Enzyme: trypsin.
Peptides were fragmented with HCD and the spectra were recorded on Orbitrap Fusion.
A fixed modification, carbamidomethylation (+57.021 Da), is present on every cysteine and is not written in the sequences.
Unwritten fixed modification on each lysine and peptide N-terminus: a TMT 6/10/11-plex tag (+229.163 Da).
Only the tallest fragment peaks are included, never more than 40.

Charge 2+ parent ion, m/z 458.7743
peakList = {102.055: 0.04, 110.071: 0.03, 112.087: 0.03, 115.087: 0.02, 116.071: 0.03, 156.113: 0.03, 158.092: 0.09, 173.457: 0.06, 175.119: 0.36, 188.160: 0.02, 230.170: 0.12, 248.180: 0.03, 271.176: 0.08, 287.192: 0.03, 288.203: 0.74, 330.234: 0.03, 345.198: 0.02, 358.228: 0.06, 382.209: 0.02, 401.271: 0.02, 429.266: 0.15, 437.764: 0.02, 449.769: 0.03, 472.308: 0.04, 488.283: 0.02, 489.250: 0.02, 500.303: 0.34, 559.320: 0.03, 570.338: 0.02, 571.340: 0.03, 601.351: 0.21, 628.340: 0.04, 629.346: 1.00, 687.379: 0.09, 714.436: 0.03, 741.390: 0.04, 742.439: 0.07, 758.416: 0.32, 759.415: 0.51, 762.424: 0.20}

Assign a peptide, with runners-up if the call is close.
1) GAAAEIR, probability 99%

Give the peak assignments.
immonium E 102.06, immonium R-NH3 112.09, y1-NH3 158.09, y1 175.12, tag ion 230.17, y2-NH3 271.18, b1 287.19, y2 288.20, a2 330.23, b2 358.23, a3 401.27, b3 429.27, p-H2O++ 449.77, a4 472.31, y4 488.28, b4 500.30, y5 559.32, a5 601.35, b5 629.35

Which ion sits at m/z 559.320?
The signal at m/z 559.320 corresponds to y5, namely the last 5 residues (AAEIR), charge 1+.

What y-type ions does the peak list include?
y1, y2, y4 and y5.

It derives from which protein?
Arpin (ARPIN, Q7Z6K5), residues 207 to 213.

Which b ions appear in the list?
b1, b2, b3, b4 and b5.